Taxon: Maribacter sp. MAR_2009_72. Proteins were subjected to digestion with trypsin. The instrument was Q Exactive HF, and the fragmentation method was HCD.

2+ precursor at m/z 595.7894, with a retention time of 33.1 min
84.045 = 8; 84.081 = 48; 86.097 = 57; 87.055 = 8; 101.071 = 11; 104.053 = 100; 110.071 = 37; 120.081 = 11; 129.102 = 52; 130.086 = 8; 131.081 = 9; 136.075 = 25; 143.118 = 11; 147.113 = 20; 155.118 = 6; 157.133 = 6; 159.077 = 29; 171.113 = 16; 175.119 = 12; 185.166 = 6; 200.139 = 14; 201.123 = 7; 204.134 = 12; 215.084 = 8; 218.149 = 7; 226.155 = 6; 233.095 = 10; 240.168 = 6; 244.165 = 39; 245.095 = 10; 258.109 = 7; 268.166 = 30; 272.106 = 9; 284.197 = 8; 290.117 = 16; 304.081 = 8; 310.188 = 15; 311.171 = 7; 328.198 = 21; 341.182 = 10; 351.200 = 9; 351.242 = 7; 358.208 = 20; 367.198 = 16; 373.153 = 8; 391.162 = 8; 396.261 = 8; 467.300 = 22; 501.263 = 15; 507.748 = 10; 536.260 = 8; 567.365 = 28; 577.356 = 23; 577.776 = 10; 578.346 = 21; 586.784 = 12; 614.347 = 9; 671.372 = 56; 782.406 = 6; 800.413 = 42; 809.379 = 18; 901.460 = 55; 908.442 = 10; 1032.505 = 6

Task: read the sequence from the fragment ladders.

Precursor m/z = 595.7894, charge = 2+, neutral mass = 1189.564 Da.

Series: y; read from: C-terminus; start: water plus a proton (19.018):
y1 147.113: +128.095 = K
y2 244.165: +97.052 = P
y3 358.208: +114.043 = N
y4 501.263: +143.055 = E(+14.02)
y5 614.347: +113.084 = L/I
y6 671.372: +57.025 = G
y7 800.413: +129.041 = E
y8 901.460: +101.047 = T
y9 1032.505: +131.045 = M
Last y -> MH+ (whole peptide): 158.07 = tentatively A + S, or G + T, order unknown

b ladder as read from the N-terminus, with a proton (1.007) as the base:
b2 159.077: +158.070 = tentatively A + S, or G + T, order unknown
b3 290.117: +131.040 = M
b4 391.162: +101.045 = T

Reading, N- to C-terminus: [gap 158.070]MTEGLE[+14.0157]NPK (unresolved stretches are given as masses). I and L are not distinguished.

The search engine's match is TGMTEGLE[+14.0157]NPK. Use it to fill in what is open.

158.070: TG, 158.069 by calculation
Peptide mass: 1189.565 Da (calculated).

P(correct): 90%
Fragment ions: 104.053 (imm(M)) | 86.097 (imm(L/I)) | 671.372 (y6) | 901.460 (y8) | 129.102 (y1-H2O) | 84.081 (imm(K-NH3)) | 800.413 (y7) | 244.165 (y2) | 159.077 (b2) | 358.208 (y3) | 147.113 (y1) | 290.117 (b3) | 171.113 (int. GL) | 501.263 (y4) | 586.784 (prec-H2O++) | 143.118 (int. GL-CO) | 233.095 (int. MT) | 341.182 (y3-NH3) | 507.748 (y9-H2O++) | 131.081 (a2) | 272.106 (b3-H2O) | 614.347 (y5) | 130.086 (y1-NH3) | 84.045 (imm(E-H2O)) | 536.260 (y10-H2O++) | 215.084 (int. MT-H2O) | 373.153 (b4-H2O) | 391.162 (b4) | 87.055 (imm(N)) | 258.109 (int. E[+14.0157]N) | 226.155 (y2-H2O) | 1032.505 (y9) | 782.406 (y7-H2O)